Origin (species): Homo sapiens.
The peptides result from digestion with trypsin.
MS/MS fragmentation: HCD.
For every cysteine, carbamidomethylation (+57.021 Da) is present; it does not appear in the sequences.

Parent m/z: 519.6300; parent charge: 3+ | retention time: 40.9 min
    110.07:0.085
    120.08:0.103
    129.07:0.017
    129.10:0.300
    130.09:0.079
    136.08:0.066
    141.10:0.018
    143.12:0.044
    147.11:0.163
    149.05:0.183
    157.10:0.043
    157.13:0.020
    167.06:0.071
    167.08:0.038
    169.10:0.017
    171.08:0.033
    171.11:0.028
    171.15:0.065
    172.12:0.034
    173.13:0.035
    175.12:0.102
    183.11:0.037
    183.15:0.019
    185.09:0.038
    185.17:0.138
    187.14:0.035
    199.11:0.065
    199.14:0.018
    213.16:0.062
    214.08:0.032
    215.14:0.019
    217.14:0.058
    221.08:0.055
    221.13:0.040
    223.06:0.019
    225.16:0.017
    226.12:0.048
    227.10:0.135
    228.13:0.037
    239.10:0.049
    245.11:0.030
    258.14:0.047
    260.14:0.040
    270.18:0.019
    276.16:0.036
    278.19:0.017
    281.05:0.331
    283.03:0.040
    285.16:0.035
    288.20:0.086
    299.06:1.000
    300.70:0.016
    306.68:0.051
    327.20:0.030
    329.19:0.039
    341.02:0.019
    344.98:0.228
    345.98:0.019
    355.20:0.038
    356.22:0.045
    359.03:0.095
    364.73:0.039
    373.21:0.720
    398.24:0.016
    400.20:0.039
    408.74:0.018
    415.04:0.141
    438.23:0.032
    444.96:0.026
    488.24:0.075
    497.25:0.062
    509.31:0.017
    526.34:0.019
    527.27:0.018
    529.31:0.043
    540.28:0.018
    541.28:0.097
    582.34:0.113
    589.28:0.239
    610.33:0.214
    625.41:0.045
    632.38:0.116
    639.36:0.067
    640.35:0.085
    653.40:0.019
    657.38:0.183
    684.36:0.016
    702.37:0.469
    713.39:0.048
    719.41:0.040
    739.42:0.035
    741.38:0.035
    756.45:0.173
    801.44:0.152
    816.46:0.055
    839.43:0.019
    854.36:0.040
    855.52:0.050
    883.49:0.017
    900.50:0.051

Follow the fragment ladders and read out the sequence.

Precursor m/z = 519.6300, charge = 3+, neutral mass = 1555.868 Da.

y series, read from the C-terminus, starting from water plus a proton (19.018):
y1 147.11: +128.09 = K
y2 276.16: +129.05 = E
y3 373.21: +97.05 = P
y4 488.24: +115.03 = D
y5 589.28: +101.04 = T
y6 702.37: +113.09 = L/I
y7 801.44: +99.07 = V
y8 900.50: +99.06 = V
Spacing between the final y ion and MH+: 656.38 = an unassigned stretch

Series: b; read from: N-terminus; start: a proton (1.007):
b2 260.14: +259.13 = a gap that may be K + M (this step gives no order)
b(n) 529.31: +269.17 = a gap that may be L/I + R (this step gives no order)
b(n) 657.38: +128.07 = Q
b(n) 756.45: +99.07 = V
b(n) 855.52: +99.07 = V

Result: [259.13][269.17]QVVLTDPEK, incomplete where a mass is shown. L = Leu or Ile.

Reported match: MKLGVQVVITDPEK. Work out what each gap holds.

MK weighs 259.135, for the gap of 259.13.
LGV weighs 269.174, for the gap of 269.17.
The whole peptide comes to 1555.864 Da, against 1555.868 measured.

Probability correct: 0.99
Fragment ions: 129.10 -> y1-H2O, 130.09 -> y1-NH3, 147.11 -> y1, 258.14 -> y2-H2O, 260.14 -> b2, 270.18 -> LGV internal, 276.16 -> y2, 285.16 -> GVQ internal, 327.20 -> VQV internal, 329.19 -> b6^2, 355.20 -> y3-H2O, 373.21 -> y3, 398.24 -> LGVQ internal, 488.24 -> y4, 529.31 -> b5, 589.28 -> y5, 639.36 -> b6-H2O, 640.35 -> b6-NH3, 657.38 -> b6, 684.36 -> y6-H2O, 702.37 -> y6, 739.42 -> b7-NH3, 756.45 -> b7, 801.44 -> y7, 855.52 -> b8, 900.50 -> y8